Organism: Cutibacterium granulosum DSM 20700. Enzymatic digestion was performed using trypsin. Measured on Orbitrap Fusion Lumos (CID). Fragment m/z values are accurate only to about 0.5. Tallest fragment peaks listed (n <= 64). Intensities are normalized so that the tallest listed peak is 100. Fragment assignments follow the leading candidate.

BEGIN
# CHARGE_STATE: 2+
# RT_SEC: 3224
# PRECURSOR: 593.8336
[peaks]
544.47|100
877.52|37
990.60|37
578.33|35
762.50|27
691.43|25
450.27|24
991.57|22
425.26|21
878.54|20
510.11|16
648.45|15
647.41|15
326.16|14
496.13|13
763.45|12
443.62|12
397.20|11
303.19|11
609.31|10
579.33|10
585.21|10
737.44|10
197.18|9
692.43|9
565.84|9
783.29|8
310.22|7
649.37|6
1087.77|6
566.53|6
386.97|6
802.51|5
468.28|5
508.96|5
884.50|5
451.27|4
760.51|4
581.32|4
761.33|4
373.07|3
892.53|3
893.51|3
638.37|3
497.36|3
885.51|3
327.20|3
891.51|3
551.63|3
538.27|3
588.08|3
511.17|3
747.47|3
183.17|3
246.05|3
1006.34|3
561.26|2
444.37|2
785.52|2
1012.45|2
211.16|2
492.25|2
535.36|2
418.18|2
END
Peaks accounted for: 197.18 [b2], 246.05 [y2], 303.19 [y3], 310.22 [b3], 397.20 [a4], 425.26 [b4], 450.27 [y4], 451.27 [y4 iso1], 468.28 [a5], 496.13 [y9^2+ or b5], 544.47 [y10^2+], 561.26 [y5-17], 578.33 [y5], 579.33 [y5 iso1], 609.31 [b6], 691.43 [y6], 692.43 [y6 iso1], 737.44 [b7], 762.50 [y7], 763.45 [y7 iso1], 877.52 [y8], 878.54 [y8 iso1], 884.50 [b8], 885.51 [b8 iso1], 990.60 [y9], 991.57 [y9 iso1], 1012.45 [b10]
Proposed peptide: VPLDALQFGAR
Reliability: 99%
Theoretical neutral mass: 1185.6506 Da
Precursor error: +1.7 ppm
Matched intensity: 70%
Bonds covered: 10 of 10
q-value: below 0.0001
Order taken from the database: none